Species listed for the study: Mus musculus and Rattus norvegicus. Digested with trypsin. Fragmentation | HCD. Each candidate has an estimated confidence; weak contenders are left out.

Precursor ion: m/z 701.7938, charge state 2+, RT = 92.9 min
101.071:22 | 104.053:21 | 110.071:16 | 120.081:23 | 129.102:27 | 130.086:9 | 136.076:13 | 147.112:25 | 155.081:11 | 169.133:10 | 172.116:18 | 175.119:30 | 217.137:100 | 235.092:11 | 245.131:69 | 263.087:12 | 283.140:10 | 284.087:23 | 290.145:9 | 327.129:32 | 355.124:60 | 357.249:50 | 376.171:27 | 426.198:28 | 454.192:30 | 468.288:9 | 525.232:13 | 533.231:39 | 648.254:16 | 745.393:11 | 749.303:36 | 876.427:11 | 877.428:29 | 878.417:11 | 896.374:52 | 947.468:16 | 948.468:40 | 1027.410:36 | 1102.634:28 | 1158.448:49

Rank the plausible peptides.
MIMMFTDGGEDR
Reliability: very strong, 99%

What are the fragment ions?
175.119 -> y1, 290.145 -> y2, 533.231 -> y5, 648.254 -> y6, 749.303 -> y7, 896.374 -> y8, 1027.410 -> y9, 1158.448 -> y10, 245.131 -> b2, 376.171 -> b3, 217.137 -> a2, 235.092 -> int. MM-CO, 263.087 -> int. MM, 104.053 -> M immonium, 120.081 -> F immonium

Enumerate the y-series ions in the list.
y1, y2, y5, y6, y7, y8, y9 and y10.